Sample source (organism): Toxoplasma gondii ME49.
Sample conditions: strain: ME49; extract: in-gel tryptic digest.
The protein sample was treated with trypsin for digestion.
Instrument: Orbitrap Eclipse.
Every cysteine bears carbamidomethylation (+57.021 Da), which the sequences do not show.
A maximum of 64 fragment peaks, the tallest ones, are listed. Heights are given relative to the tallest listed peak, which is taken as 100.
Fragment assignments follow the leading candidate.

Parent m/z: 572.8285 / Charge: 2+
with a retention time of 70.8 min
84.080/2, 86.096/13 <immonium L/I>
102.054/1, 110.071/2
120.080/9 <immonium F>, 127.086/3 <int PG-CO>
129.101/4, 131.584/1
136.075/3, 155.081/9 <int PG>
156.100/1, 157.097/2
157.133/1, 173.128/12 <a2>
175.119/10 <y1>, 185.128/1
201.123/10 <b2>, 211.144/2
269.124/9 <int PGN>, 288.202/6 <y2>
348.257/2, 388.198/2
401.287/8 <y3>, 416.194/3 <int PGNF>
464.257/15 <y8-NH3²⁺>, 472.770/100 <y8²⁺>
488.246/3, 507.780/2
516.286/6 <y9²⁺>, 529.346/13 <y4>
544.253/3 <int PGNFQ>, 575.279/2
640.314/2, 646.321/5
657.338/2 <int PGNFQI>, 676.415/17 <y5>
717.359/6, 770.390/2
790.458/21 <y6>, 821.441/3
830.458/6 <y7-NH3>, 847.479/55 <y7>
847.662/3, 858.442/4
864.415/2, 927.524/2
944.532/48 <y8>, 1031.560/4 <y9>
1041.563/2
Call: LSPGNFQILR
ID confidence: confident
Other candidates: nothing close
PTMs: none
Chemical formula: C52H85N15O14
Theoretical neutral mass: 1143.6400 Da
Precursor error: +2.1 ppm
Bond coverage: 9 of 9
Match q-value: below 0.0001
Protein: Tetratricopeptide repeat-containing protein (TGME49_223710, A0A125YL51)
Protein positions: 117-126
Residues the ladder does not order: none